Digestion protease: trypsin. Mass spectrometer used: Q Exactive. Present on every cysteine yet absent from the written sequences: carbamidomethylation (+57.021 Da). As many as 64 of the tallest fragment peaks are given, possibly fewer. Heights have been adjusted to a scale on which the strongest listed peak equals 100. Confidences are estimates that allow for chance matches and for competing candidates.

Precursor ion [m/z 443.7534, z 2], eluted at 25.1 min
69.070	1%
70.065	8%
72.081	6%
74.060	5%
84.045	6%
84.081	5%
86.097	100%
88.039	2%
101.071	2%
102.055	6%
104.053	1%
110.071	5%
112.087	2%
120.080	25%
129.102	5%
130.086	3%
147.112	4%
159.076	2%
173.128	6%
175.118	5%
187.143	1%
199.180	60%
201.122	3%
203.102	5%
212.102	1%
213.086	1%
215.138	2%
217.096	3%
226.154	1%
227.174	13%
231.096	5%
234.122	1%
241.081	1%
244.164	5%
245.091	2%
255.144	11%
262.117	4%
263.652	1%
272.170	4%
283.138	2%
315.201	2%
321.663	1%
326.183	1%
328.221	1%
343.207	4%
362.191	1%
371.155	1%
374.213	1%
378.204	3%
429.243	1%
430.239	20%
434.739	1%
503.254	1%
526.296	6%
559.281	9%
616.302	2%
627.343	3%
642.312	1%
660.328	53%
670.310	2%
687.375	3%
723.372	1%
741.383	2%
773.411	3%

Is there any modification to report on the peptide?
No, there is none to report.

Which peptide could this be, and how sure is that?
#1 LITESAPR, probability 99%

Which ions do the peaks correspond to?
70.065 [immonium P] | 74.060 [immonium T] | 84.045 [immonium E-H2O] | 86.097 [immonium L/I] | 102.055 [immonium E] | 112.087 [immonium R-NH3] | 159.076 [internal-SA] | 175.118 [y_1] | 187.143 [internal-IT-CO] | 199.180 [a_2] | 203.102 [internal-TE-CO] | 213.086 [internal-TE-H2O] | 215.138 [internal-IT] | 227.174 [b_2] | 231.096 [internal-TE] | 255.144 [y_2-NH3] | 272.170 [y_2] | 321.663 [y_6-H2O^2] | 326.183 [y_3-NH3] | 328.221 [b_3] | 343.207 [y_3] | 378.204 [y_7-H2O^2] | 430.239 [y_4] | 559.281 [y_5] | 642.312 [y_6-H2O] | 660.328 [y_6] | 773.411 [y_7]
Likely interfering peptide: FNTPNAPK (2+), giving 147.112 [y_1] | 244.164 [y_2] | 262.117 [b_2] | 315.201 [y_3] | 429.243 [y_4] | 526.296 [y_5] | 627.343 [y_6] | 741.383 [y_7]